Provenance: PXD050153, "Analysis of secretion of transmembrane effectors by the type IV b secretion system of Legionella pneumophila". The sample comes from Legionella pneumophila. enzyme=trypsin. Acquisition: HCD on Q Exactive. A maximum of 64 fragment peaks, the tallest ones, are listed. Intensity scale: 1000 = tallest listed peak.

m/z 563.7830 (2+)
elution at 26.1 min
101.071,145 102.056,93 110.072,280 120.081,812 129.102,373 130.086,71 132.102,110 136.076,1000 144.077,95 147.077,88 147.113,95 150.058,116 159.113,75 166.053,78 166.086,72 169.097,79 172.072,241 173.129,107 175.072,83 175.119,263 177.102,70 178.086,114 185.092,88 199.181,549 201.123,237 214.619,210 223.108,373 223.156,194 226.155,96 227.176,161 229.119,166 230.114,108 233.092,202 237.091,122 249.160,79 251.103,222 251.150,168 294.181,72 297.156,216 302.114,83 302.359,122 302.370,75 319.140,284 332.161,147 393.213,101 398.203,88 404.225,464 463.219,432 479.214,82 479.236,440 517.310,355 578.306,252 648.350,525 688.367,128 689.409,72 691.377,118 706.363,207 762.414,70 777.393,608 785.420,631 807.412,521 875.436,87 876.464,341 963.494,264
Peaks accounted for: y1 at 175.119 | y4 at 404.225 | y5 at 517.310 | y6 at 648.350 | y7 at 777.393 | y8 at 876.464 | y9 at 963.494 | b2 at 251.103 | b4 at 479.214 | b2-H2O at 233.092 | b3-H2O at 332.161 | a2 at 223.108 | internal GAT at 230.114 | immonium E at 102.056 | immonium Y at 136.076
Interpretation: YSVEMIGATR [firm]
Chemical formula: C48H79N13O16S | Monoisotopic mass: 1125.5488 Da | Intensity explained: 35% | Species: Legionella pneumophila | Observed mass: 1125.551 Da | Residues whose order the peaks leave open: G7-T9